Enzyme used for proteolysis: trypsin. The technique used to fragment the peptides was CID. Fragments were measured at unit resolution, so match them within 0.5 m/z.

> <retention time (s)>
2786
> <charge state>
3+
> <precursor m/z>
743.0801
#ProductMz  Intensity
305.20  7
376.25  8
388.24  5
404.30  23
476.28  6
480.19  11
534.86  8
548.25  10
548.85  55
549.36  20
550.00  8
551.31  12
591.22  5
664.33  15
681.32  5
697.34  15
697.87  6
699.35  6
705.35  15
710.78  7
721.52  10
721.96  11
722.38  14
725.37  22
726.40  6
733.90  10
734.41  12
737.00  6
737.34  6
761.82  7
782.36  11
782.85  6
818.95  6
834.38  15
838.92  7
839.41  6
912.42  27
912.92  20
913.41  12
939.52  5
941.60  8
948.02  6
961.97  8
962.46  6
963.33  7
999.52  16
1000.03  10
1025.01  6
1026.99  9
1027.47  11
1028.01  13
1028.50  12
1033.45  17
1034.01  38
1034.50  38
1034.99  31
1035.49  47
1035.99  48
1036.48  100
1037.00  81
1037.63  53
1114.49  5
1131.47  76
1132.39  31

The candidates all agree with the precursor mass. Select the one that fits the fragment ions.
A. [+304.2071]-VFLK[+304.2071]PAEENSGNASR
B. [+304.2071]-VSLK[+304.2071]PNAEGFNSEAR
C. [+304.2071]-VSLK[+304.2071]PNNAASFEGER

It is A, [+304.2071]-VFLK[+304.2071]PAEENSGNASR.

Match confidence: 0.99
Annotated peaks: 591.22 y6+, 705.35 y7+, 834.38 y8+, 963.33 y9+, 1034.50 y10+, 1131.47 y11+, 782.36 y12++, 838.92 y13++, 912.42 y14++, 404.30 b1+, 551.31 b2+, 664.33 b3+, 548.85 b4++, 697.34 b7++, 818.95 b9++, 948.02 b12++, 1027.47 b14++, 1114.49 y11-NH3+, 376.25 a1+, 1132.39 y11+ iso1